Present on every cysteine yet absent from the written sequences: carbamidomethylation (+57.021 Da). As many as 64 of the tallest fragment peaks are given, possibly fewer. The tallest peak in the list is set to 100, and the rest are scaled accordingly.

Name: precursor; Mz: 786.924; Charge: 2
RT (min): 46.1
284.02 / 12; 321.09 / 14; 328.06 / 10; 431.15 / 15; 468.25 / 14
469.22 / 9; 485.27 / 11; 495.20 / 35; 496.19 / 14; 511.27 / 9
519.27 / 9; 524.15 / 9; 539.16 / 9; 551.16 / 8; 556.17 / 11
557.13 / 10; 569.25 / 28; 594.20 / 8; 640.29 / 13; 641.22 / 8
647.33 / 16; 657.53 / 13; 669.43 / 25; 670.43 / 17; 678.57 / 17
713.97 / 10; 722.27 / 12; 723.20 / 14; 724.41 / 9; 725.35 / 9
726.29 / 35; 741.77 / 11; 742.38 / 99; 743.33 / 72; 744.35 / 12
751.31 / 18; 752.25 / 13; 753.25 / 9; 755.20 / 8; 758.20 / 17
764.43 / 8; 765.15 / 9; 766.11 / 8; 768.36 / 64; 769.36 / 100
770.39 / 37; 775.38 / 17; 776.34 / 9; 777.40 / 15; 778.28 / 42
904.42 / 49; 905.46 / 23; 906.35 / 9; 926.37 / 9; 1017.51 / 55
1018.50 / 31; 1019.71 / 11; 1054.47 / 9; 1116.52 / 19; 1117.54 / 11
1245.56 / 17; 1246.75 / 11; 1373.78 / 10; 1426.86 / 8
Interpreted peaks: 519.27 y4, 647.33 y5 +Q, 775.38 y6 +Q, 904.42 y7 +E, 1017.51 y8 +I, 1116.52 y9 +V, 1245.56 y10 +E, 1373.78 y11 +Q, 751.31 y12^2 +K, 328.06 b3 +AKQ, 556.17 b5 +EV, 669.43 b6 +I, 926.37 b8 +EQ, 1054.47 b9 +Q, 713.97 b12^2 +MQI, 742.38 y12-H2O^2, 539.16 b5-NH3, 778.28 parent-H2O^2, 776.34 y6 iso1, 905.46 y7 iso1, 1018.50 y8 iso1, 1117.54 y9 iso1, 1246.75 y10 iso1
Ranked matches:
1. AKQEVIEQQMQIK, very high
Elemental formula: C67H117N19O22S; Calculated mass: 1571.8341 Da; Cleavages seen: 10 of 12; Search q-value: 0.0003

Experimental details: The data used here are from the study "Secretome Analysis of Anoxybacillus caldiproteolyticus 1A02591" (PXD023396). The sample was obtained from Thermaerobacillus caldiproteolyticus. Culture supernatant after 12 h at 55°C in casein medium; proteins precipitated with TCA/acetone, denatured in guanidine-HCl, reduced, alkylated, trypsin digested, ZipTip C18 desalted; LC-MS/MS on LTQ Orbitrap Elite. Recorded for this sample: strain: 1A02591; material: culture supernatant (secretome); medium: casein medium (0.3% casein, 0.2% yeast extract, artificial seawater, pH 7.5); time: 12 h growth at 55°C; extract: TCA/acetone precipitated proteins, trypsin digest; genome: JAEILW000000000. Digestion: trypsin. Instrument and fragmentation method: LTQ Orbitrap Elite, CID. The fragment scans are low resolution (about ±0.5 m/z).